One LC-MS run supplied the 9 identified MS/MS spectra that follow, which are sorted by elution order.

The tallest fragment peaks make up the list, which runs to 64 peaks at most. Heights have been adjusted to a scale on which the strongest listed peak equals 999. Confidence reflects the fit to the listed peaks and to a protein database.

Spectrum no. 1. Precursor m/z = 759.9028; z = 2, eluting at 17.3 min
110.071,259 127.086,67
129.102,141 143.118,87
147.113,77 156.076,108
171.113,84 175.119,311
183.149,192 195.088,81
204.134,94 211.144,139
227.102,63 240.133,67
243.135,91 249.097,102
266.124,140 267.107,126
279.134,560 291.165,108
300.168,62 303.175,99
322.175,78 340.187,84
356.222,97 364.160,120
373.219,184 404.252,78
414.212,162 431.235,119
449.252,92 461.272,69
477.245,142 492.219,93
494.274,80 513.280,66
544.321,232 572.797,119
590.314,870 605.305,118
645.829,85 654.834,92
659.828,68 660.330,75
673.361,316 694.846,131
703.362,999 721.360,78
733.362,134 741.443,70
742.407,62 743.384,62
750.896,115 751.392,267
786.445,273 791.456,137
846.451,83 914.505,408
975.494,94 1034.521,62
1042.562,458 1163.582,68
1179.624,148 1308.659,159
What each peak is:
  175.12 y1+
  303.18 y2+
  431.24 y3+
  544.32 y4+
  673.36 y5+
  786.45 y6+
  914.51 y7+
  1042.56 y8+
  1179.62 y9+
  590.31 y9++
  1308.66 y10+
  654.83 y10++
  703.36 y11++
  211.14 b2+
  340.19 b3+
  477.25 b4+
  605.31 b5+
  733.36 b6+
  846.45 b7+
  975.49 b8+
  414.21 y3-NH3+
  645.83 y10-H2O++
  694.85 y11-NH3++
  322.18 b3-H2O+
  183.15 a2+
  449.25 a4+
  750.90 precursor-H2O++
  751.39 precursor-NH3++
  227.10 internal-PE
  243.14 internal-IE
  249.10 internal-EH-H2O
  266.12 internal-HQ
  267.11 internal-EH
  364.16 internal-PEH
  492.22 internal-PEHQ
  110.07 immonium H
Likeliest peptide: LPEHQQIELQQR
Confidence in the match: 0.99

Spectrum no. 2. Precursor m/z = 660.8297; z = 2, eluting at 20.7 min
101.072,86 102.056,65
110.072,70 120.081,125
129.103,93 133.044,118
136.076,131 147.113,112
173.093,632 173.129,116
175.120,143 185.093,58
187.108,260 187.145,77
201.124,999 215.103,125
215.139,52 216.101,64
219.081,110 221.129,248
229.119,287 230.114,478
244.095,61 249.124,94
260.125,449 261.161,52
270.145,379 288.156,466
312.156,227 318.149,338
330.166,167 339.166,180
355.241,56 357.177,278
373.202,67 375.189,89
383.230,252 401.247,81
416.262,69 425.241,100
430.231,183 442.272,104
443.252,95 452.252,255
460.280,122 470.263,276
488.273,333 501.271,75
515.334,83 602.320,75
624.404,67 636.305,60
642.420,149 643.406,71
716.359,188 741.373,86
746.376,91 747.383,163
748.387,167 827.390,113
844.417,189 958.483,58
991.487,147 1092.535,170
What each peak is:
  147.11 y1+
  430.23 y4+
  501.27 y5+
  602.32 y6+
  716.36 y7+
  844.42 y8+
  991.49 y9+
  1092.54 y10+
  229.12 b2+
  330.17 b3+
  129.10 y1-H2O+
  827.39 y8-NH3+
  312.16 b3-H2O+
  201.12 a2+
  230.11 internal-TAG
  101.07 immonium Q
  102.06 immonium E
  120.08 immonium F
Likeliest peptide: DITFQNTAGPEK
Confidence in the match: 0.90

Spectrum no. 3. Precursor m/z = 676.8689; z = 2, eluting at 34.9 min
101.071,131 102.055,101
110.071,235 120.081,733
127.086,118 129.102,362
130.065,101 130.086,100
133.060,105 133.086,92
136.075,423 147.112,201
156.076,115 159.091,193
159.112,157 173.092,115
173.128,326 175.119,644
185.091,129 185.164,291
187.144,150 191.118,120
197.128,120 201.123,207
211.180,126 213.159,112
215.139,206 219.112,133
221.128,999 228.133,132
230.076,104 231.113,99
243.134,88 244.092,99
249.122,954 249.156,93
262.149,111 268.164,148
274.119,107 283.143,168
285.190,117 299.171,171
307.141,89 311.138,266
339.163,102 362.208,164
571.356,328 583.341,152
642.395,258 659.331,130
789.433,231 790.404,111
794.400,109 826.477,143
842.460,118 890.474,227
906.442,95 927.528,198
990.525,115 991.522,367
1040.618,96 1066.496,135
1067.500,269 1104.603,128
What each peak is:
  175.12 y1+
  262.15 y2+
  571.36 y5+
  642.40 y6+
  789.43 y7+
  890.47 y8+
  991.52 y9+
  1104.60 y10+
  249.12 b2+
  362.21 b3+
  826.48 y8-CH4SO+
  927.53 y9-CH4SO+
  231.11 b2-H2O+
  221.13 a2+
  173.13 internal-IS-CO
  185.16 internal-VI-CO
  187.14 internal-LT-CO
  197.13 internal-PV
  201.12 internal-IS
  213.16 internal-VI
  215.14 internal-LT
  268.16 internal-APV
  120.08 immonium F
Likeliest peptide: TFLTTM[Oxidation]APVISR
Confidence in the match: 0.99

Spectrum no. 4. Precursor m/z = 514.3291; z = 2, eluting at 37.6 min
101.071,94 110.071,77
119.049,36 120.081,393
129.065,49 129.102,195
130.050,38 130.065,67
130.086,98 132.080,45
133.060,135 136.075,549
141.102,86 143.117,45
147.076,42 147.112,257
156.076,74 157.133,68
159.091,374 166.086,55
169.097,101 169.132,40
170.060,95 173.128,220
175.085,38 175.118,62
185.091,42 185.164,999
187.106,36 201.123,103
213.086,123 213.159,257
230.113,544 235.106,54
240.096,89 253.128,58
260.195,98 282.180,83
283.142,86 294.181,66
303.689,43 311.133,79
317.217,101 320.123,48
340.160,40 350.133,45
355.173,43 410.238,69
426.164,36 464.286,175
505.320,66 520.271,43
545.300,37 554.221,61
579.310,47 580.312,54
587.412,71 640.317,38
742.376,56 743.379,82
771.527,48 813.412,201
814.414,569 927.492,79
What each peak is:
  147.11 y1+
  260.20 y2+
  587.41 y5+
  771.53 y7+
  129.10 y1-H2O+
  130.09 y1-NH3+
  240.10 b2-NH3+
  311.13 b3-NH3+
  101.07 a1+
  505.32 precursor-H2O++
Likeliest peptide: QQAILLTLK
Confidence in the match: 0.90
Further peaks fit a co-eluting peptide: VIAYDFGIK/2 at m/z 513.29, with b2+ 213.16, y3+ 317.22, y4+ 464.29, y5+ 579.31, y6+ 742.38, y7+ 813.41

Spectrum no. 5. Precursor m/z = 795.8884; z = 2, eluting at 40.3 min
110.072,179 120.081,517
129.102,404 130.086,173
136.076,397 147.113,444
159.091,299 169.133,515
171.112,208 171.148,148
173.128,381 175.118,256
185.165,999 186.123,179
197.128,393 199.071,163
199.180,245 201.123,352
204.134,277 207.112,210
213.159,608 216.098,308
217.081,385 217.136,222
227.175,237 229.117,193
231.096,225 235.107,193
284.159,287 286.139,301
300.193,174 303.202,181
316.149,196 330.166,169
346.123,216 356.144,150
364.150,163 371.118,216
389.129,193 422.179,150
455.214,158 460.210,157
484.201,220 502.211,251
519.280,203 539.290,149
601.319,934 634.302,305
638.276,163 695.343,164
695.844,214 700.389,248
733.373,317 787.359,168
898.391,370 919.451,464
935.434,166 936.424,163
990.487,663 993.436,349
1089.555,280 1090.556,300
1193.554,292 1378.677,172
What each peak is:
  147.11 y1+
  204.13 y2+
  303.20 y3+
  519.28 y5+
  634.30 y6+
  733.37 y7+
  919.45 y8+
  990.49 y9+
  1089.56 y10+
  171.11 b2+
  286.14 b3+
  502.21 b5+
  129.10 y1-H2O+
  130.09 y1-NH3+
  186.12 y2-H2O+
  484.20 b5-H2O+
  316.15 internal-SEV
  389.13 internal-GDSE
  159.09 immonium W
  1090.56 y10+ iso1
Likeliest peptide: LGDSEVAWVDSEVGK
Confidence in the match: 0.99

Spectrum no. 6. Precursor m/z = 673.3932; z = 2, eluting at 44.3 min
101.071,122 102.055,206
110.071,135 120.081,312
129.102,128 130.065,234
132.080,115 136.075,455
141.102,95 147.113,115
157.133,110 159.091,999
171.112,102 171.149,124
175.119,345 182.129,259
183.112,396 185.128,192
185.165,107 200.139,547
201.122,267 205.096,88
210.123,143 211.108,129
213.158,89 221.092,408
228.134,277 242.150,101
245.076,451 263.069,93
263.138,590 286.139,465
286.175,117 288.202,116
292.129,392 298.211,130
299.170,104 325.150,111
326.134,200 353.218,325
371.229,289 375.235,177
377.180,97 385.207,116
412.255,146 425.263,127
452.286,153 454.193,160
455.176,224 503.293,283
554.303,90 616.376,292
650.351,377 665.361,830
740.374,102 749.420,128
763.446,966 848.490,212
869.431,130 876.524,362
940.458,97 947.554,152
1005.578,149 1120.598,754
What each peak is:
  147.11 y1+
  650.35 y6+
  749.42 y7+
  848.49 y8+
  947.55 y9+
  171.11 b2+
  286.14 b3+
  129.10 y1-H2O+
  120.08 immonium F
Likeliest peptide: LGDIVVVPATSFK
Confidence in the match: 0.90
Further peaks fit a co-eluting peptide: QVDEIFIQSIR/2 at m/z 674.37, with y1+ 175.12, b2+ 228.13, y2+ 288.20, y3+ 375.24, y4+ 503.29, y5+ 616.38, y6+ 763.45, y7+ 876.52, y8+ 1005.58, y9+ 1120.60

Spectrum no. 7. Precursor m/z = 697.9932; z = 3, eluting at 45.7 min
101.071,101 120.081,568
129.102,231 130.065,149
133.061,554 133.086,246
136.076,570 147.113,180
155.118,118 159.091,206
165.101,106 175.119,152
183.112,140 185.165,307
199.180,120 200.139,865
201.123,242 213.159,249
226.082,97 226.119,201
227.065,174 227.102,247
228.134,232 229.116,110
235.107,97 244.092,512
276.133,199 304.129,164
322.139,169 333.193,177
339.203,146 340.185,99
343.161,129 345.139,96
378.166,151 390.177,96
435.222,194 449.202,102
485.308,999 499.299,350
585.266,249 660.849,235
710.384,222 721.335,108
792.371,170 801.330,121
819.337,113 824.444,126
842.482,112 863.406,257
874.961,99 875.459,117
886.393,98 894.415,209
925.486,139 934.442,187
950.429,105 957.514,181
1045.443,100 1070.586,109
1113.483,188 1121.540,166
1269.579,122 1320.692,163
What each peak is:
  147.11 y1+
  950.43 y8+
  1113.48 y9+
  1269.58 y11+
  228.13 b2+
  343.16 b3+
  129.10 y1-H2O+
  200.14 a2+
  276.13 internal-AFG
  378.17 internal-DVY
  449.20 internal-DVYA
  120.08 immonium F
  136.08 immonium Y
Likeliest peptide: NIDVYAFGVYADC[Carbamidomethyl]DDVKK
Confidence in the match: 0.90
Further peaks fit a co-eluting peptide: DQTTDLVSYIDSQKPQVR/3 at m/z 698.36, with y1+ 175.12, b2+ 244.09, b3+ 345.14, y4+ 499.30, y7+ 842.48, y8+ 957.51, y11+ 1320.69

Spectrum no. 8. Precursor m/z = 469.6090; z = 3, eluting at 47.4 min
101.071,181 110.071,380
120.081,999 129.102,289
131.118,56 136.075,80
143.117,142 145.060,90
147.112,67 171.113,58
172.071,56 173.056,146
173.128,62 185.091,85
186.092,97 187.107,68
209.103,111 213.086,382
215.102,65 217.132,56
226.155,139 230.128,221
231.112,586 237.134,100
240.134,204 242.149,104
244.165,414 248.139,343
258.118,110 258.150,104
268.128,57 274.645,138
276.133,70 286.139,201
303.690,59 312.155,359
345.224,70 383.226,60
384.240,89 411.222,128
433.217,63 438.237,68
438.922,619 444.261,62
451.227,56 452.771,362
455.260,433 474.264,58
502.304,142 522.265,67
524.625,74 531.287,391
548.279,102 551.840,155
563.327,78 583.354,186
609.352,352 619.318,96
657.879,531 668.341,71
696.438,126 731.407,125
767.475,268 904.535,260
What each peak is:
  345.22 y3+
  474.26 y4+
  531.29 y5+
  731.41 y7+
  563.33 b5+
  433.22 b4-NH3+
  101.07 a1+
  110.07 immonium H
Likeliest peptide: QHLALLSLGEIGR
Confidence in the match: 0.90
Further peaks fit a co-eluting peptide: DGIQFPDVVHALKPNPK/4 at m/z 469.51, with y1+ 147.11, b2+ 173.06, y2+ 244.17, b3+ 286.14, y4+ 455.26, y5+ 583.35, y6+ 696.44, y7+ 767.48, y8+ 904.54

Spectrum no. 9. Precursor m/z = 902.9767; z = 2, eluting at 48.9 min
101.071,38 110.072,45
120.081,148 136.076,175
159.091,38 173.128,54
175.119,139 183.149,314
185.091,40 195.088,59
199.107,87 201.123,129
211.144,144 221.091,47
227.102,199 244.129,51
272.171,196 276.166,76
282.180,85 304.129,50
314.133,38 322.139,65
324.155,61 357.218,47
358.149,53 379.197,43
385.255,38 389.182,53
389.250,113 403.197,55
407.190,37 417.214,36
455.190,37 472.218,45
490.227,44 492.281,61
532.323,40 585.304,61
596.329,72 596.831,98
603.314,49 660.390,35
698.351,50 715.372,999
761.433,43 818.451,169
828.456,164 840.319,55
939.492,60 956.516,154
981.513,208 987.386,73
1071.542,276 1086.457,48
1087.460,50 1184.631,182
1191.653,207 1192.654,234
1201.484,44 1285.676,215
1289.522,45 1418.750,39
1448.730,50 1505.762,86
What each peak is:
  175.12 y1+
  276.17 y2+
  389.25 y3+
  715.37 y6+
  828.46 y7+
  956.52 y8+
  1071.54 y9+
  1184.63 y10+
  1285.68 y11+
  1448.73 y12+
  1505.76 y13+
  201.12 b2+
  698.35 y6-NH3+
  939.49 y8-NH3+
  282.18 b3-H2O+
  603.31 b6-H2O+
  173.13 a2+
  183.15 internal-IP-CO
  211.14 internal-IP
  221.09 internal-GY
  244.13 internal-SVG
  304.13 internal-GYT-H2O
  322.14 internal-GYT
  407.19 internal-SVGY
  101.07 immonium Q
  136.08 immonium Y
Likeliest peptide: LSVGYTLDQIPNDITR
Confidence in the match: 0.99
Further peaks fit a co-eluting peptide: NDNSHGTNFVDSPEPIYGTQFLPR/3 at m/z 902.43, with y2+ 272.17, y3+ 385.26, y4+ 532.32, y6+ 761.43, y7+ 818.45, b8+ 840.32, y8+ 981.51, b9+ 987.39, b10+ 1086.46, y10+ 1191.65, b11+ 1201.48

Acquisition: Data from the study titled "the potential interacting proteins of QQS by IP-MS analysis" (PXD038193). Source species: Arabidopsis thaliana. Digestion protease: trypsin. Instrument: LTQ; fragmentation: HCD.